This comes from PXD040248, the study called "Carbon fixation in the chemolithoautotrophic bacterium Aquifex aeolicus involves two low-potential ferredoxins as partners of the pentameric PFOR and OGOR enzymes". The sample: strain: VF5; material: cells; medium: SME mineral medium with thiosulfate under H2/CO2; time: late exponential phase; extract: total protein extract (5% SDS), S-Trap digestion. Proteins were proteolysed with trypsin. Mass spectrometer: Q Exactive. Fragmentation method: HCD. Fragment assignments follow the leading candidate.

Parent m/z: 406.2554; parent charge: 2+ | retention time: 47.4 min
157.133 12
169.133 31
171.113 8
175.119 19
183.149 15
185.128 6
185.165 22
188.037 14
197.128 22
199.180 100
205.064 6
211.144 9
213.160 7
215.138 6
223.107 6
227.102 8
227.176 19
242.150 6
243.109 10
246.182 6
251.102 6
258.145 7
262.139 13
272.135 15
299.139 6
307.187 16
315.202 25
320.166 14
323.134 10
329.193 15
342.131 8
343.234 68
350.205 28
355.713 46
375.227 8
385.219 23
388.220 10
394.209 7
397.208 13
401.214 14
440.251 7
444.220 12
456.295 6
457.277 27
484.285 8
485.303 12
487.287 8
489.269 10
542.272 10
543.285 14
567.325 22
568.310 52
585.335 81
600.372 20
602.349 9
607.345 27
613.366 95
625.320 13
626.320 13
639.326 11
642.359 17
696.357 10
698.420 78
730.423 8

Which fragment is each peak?
246.182: y2
343.234: y3
457.277: y4
585.335: y5
698.420: y6
227.176: b2
440.251: y4-NH3
568.310: y5-NH3
199.180: a2

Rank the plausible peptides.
{"LLQNPVK": "confident, 99%"}

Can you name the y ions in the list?
y2, y3, y4, y5 and y6.

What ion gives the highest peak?
m/z 199.180: a2, the first 2 residues (LL), charge 1+, minus CO.

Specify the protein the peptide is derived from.
Uncharacterized protein aq_1369 (aq_1369, O67381), residues 236 to 242.

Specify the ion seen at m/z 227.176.
m/z 227.176 corresponds to b2, i.e. the first 2 residues (LL), charge 1+.